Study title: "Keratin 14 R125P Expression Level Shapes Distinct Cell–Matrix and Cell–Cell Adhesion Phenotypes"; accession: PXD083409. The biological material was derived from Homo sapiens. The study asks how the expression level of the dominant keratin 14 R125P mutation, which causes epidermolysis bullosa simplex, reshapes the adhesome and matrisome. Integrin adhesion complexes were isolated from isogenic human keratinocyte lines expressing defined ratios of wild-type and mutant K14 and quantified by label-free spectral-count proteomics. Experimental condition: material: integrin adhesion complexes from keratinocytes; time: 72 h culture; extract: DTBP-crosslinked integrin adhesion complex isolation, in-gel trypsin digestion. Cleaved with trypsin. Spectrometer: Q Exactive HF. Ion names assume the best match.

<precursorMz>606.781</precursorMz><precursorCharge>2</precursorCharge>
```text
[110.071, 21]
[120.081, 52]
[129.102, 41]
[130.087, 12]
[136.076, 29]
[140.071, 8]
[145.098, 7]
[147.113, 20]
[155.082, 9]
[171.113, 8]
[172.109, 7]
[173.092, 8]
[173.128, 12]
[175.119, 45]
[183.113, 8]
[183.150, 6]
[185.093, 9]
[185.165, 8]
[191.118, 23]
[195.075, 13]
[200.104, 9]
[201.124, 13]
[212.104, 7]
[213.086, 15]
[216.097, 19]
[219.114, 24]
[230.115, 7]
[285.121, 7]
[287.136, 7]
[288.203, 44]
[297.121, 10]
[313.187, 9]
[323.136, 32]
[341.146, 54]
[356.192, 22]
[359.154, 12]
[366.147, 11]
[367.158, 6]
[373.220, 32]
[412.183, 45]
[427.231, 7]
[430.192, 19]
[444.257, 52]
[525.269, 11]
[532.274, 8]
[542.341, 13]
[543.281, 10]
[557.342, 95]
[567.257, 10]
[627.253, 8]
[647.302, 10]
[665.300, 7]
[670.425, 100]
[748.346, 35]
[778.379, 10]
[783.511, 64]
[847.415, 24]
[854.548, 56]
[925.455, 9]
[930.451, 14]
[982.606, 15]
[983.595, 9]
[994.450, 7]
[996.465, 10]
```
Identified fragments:
| m/z | ion |
|---|---|
| 120.081 | imm. F |
| 175.119 | y(1)+ |
| 288.203 | y(2)+ |
| 748.346 | y(6)+ |
| 219.114 | b(2)+ |
| 847.415 | y(7)+ |
| 191.118 | a(2)+ |
| 930.451 | y(8)-CH4SO+ |
| 366.147 | b(3)+ |
| 647.302 | y(5)+ |
| 532.274 | y(4)+ |
| 994.450 | y(8)+ |
Top hit: AFM(ox)VTDEDIR
Reliability: 99%
Mods: oxidation on M3 | Chemical formula: C51H81N13O19S | Share of listed intensity explained: 22% | Cleavages seen: 7 of 9 | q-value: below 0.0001 | Organism: Homo sapiens | Neutral mass: 1211.547 Da | Order not shown by the fragments: A1-F2, E7-D8